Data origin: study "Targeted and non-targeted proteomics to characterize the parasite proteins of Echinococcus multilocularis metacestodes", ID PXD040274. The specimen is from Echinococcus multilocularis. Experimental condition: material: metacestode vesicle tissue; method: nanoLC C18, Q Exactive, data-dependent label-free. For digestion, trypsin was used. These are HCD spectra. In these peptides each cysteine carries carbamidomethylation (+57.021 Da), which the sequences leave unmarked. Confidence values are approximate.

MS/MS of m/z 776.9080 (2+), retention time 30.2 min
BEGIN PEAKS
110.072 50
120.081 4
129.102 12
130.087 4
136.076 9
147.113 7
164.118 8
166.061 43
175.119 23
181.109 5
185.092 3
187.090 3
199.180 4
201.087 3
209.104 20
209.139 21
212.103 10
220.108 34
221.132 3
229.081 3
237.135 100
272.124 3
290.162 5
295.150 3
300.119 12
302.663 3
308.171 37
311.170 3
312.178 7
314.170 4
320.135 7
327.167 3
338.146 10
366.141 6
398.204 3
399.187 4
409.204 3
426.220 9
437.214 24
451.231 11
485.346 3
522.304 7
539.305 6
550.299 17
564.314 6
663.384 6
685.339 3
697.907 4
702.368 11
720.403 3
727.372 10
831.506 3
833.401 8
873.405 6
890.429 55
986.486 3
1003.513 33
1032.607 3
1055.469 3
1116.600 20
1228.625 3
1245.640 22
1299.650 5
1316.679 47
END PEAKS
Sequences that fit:
  VHAELLGMYLNHR	almost certain, 99%
Mods: none | Formula: C69H109N21O18S | Calculated monoisotopic mass: 1551.7980 Da | Bonds covered: 12 of 12 | From protein: L-threonine 3-dehydrogenase, mitochondrial (EmuJ_000511900, A0A068Y017) | Observed mass: 1551.801 Da | Residues whose order the peaks leave open: none
Interpreted peaks: 175.119 [y1]; 312.178 [y2]; 426.220 [y3]; 539.305 [y4]; 702.368 [y5]; 833.401 [y6]; 890.429 [y7]; 1003.513 [y8]; 1116.600 [y9]; 1245.640 [y10]; 1316.679 [y11]; 727.372 [y12²⁺]; 237.135 [b2]; 308.171 [b3]; 437.214 [b4]; 550.299 [b5]; 663.384 [b6]; 720.403 [b7]; 295.150 [y2-NH3]; 685.339 [y5-NH3]; 873.405 [y7-NH3]; 986.486 [y8-NH3]; 1228.625 [y10-NH3]; 1299.650 [y11-NH3]; 290.162 [b3-H2O]; 209.139 [a2]; 522.304 [a5]; 181.109 [int. HA-CO]; 201.087 [int. AE]; 209.104 [int. HA]; 314.170 [int. AEL]; 320.135 [int. HAE-H2O]; 338.146 [int. HAE]; 451.231 [int. HAEL]; 110.072 [imm. H]; 136.076 [imm. Y]